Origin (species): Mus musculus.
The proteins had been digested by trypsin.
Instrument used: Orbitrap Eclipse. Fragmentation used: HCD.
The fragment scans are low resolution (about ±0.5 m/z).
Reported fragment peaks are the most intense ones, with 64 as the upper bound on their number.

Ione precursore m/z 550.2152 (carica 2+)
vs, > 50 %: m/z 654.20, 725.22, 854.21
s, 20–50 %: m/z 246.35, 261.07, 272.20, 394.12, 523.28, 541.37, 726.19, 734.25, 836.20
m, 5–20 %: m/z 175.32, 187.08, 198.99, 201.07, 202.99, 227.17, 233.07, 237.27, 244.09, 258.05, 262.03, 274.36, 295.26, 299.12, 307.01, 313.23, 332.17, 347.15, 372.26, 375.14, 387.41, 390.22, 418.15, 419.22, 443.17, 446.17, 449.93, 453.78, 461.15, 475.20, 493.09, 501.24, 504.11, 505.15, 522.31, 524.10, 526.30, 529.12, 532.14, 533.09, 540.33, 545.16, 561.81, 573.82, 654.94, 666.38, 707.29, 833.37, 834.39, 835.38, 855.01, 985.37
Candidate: GGMEAMESC(cam)K (secure, 99%)
Modified residues: carbamidomethylation on C9
Elemental formula: C41H70N12O17S3
Monoisotopic mass: 1098.4144 Da
Mass error: +1.3 ppm
Intensity explained: 42%
Taxon: Mus musculus
Precursor neutral mass: 1098.416 Da
Peaks accounted for: 307.01 = y2; 394.12 = y3; 523.28 = y4; 654.20 = y5; 725.22 = y6; 854.21 = y7; 985.37 = y8; 375.14 = b4; 446.17 = b5; 505.15 = y4-H2O; 707.29 = y6-H2O; 347.15 = a4; 541.37 = parent-H2O 2+; 524.10 = y4 iso1; 726.19 = y6 iso1